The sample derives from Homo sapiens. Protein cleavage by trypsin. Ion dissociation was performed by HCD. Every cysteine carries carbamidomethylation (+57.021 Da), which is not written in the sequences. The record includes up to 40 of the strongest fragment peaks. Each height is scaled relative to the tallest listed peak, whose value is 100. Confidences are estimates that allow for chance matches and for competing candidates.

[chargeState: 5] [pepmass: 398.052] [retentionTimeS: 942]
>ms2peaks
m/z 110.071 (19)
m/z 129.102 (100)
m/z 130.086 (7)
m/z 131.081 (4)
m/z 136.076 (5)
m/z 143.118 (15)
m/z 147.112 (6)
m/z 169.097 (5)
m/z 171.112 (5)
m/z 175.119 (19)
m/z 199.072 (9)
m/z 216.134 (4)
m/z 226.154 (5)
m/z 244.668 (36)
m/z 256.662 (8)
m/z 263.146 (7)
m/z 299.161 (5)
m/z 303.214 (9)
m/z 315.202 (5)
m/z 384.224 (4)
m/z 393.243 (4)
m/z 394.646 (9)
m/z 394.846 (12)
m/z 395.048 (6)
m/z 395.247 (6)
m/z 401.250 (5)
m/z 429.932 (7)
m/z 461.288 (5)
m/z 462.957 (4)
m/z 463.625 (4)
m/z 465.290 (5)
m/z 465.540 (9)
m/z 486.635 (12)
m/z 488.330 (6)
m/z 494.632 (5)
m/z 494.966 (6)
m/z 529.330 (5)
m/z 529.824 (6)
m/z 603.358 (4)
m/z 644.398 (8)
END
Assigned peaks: b2-NH3 (169.097); y1 (175.119); y4(2+) (244.668); b5-NH3(2+) (256.662); y2 (303.214); b4-NH3 (384.224); precursor-NH3(5+) (394.646); precursor-NH3(5+) M+1 (394.846); precursor-NH3(5+) M+2 (395.048); precursor-NH3(5+) M+3 (395.247); b4 (401.250); y11(3+) (429.932); y12(3+) (462.957); y13(3+) (486.635); y4 (488.330); y14(3+) (529.330); y9(2+) (529.824); y5 (603.358); y11(2+) (644.398)
Ranking:
#1 KGSKKAVTKAQKKDGKKR	0.99
PTMs: none | Elemental formula: C85H160N30O24 | Calculated mass: 1985.2222 Da | Share of listed intensity explained: 42%